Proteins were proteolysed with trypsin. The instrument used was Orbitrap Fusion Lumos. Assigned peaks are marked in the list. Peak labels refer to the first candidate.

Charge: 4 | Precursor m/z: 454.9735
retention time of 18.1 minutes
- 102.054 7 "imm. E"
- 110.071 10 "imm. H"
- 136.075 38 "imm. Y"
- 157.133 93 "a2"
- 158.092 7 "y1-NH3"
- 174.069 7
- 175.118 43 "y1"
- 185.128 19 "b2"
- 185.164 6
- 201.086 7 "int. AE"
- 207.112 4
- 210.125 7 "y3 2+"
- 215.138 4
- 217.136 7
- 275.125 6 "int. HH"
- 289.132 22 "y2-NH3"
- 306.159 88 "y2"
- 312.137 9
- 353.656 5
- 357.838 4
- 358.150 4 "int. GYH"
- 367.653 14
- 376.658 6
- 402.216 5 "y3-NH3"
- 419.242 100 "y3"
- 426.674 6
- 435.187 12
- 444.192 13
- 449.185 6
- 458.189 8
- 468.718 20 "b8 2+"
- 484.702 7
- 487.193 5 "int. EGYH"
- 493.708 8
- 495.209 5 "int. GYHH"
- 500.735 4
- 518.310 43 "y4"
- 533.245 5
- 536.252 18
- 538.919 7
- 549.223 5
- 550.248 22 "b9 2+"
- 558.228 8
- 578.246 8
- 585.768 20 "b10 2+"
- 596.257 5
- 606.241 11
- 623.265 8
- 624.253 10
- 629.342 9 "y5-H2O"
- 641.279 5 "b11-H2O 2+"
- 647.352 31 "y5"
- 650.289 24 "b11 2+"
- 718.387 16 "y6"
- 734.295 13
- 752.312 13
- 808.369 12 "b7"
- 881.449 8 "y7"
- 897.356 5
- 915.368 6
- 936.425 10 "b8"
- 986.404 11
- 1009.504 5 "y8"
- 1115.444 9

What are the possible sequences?
AIEGYHHQYAEVIMR
Match probability: 99%
Also possible: -

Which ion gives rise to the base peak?
It is y3 at m/z 419.242: the last 3 residues (IMR), charge 1+.